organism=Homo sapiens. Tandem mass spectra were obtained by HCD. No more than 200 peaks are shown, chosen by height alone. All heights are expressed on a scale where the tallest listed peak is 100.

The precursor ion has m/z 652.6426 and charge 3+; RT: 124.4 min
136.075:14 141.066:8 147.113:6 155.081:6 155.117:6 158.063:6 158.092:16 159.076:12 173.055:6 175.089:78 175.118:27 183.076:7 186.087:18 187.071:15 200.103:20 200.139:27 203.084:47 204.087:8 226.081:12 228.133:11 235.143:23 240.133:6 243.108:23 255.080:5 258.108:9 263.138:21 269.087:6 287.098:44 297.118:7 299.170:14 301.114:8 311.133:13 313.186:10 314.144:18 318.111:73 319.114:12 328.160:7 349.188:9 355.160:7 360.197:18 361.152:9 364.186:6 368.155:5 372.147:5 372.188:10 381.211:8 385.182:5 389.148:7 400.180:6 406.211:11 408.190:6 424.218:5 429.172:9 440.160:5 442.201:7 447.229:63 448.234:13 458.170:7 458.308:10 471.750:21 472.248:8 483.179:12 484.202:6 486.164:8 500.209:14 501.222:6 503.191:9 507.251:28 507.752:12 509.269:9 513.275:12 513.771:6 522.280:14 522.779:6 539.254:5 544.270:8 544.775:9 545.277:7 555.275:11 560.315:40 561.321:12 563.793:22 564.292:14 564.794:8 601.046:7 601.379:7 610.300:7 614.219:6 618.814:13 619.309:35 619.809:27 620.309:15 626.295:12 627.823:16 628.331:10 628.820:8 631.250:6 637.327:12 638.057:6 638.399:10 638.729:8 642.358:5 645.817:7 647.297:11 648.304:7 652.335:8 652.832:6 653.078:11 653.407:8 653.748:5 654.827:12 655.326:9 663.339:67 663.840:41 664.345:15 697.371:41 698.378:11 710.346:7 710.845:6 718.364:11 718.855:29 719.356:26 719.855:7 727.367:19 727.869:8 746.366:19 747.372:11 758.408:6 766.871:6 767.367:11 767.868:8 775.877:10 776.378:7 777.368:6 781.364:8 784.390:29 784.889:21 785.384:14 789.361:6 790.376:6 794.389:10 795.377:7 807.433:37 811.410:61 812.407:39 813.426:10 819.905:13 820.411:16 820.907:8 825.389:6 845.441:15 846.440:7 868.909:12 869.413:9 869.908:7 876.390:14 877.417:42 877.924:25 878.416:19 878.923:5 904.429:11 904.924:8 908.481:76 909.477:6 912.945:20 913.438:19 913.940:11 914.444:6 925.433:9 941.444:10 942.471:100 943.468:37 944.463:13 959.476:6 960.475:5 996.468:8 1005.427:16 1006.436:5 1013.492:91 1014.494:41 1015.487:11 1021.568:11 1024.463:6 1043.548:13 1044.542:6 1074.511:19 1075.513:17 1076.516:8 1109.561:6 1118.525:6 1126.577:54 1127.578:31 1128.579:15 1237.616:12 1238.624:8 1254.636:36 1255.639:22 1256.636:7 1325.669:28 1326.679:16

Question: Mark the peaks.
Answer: 175.118 y1 +R; 360.197 y3 +GQ; 447.229 y4 +S; 560.315 y5 +L; 697.371 y6 +H; 349.188 y6 2+; 811.410 y7 +N; 406.211 y7 2+; 1013.492 y9 +AM; 507.251 y9 2+; 1126.577 y10 +L; 563.793 y10 2+; 1254.636 y11 +Q; 627.823 y11 2+; 1325.669 y12 +A; 663.339 y12 2+; 727.367 y13 2+ +Q; 784.390 y14 2+ +N; 819.905 y15 2+ +A; 877.417 y16 2+ +D; 912.945 y17 2+ +A; 203.084 b2 +MA; 318.111 b3 +D; 389.148 b4 +A; 503.191 b5 +N; 631.250 b6 +Q; 158.092 y1-NH3; 794.389 y7-NH3; 1109.561 y10-NH3; 555.275 y10-NH3 2+; 1237.616 y11-NH3; 618.814 y11-H2O 2+; 619.309 y11-NH3 2+; 654.827 y12-NH3 2+; 718.364 y13-H2O 2+; 718.855 y13-NH3 2+; 775.877 y14-NH3 2+; 868.909 y16-NH3 2+; 904.429 y17-NH3 2+; 486.164 b5-NH3; 614.219 b6-NH3; 175.089 a2; 361.152 a4; 159.076 internal AD-CO; 186.087 internal AN; 187.071 internal AD; 200.103 internal QA; 243.108 internal NQ; 258.108 internal ADA; 301.114 internal DAN; 313.186 internal AQL; 314.144 internal ANQ; 328.160 internal QAQ; 385.182 internal ANQA; 429.172 internal DANQ; 442.201 internal NQAQ; 204.087 b2 isotope; 319.114 b3 isotope; 448.234 y4 isotope; 507.752 y9 2+ isotope; 561.321 y5 isotope; 564.292 y10 2+ isotope; 564.794 y10 2+ 2nd isotope; 619.809 y11-NH3 2+ isotope; 620.309 y11-NH3 2+ 2nd isotope; 655.326 y12-NH3 2+ isotope; 663.840 y12 2+ isotope; 664.345 y12 2+ 2nd isotope; 698.378 y6 isotope; 719.356 y13-NH3 2+ isotope; 719.855 y13-NH3 2+ 2nd isotope; 727.869 y13 2+ isotope; 776.378 y14-NH3 2+ isotope; 784.889 y14 2+ isotope; 785.384 y14 2+ 2nd isotope; 812.407 y7 isotope; 820.411 y15 2+ isotope; 820.907 y15 2+ 2nd isotope; 869.413 y16-NH3 2+ isotope; 869.908 y16-NH3 2+ 2nd isotope; 877.924 y16 2+ isotope; 904.924 y17-NH3 2+ isotope; 913.438 y17 2+ isotope; 913.940 y17 2+ 2nd isotope; 914.444 y17 2+ 3rd isotope; 1014.494 y9 isotope; 1127.578 y10 isotope; 1128.579 y10 2nd isotope; 1238.624 y11-NH3 isotope; 1255.639 y11 isotope; 1256.636 y11 2nd isotope; 1326.679 y12 isotope

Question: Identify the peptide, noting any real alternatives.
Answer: MADANQAQLAMNHLSGQR (prob. 99%)

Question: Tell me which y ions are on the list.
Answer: y1, y3, y4, y5, y6, y7, y9, y10, y11, y12, y13, y14, y15, y16 and y17.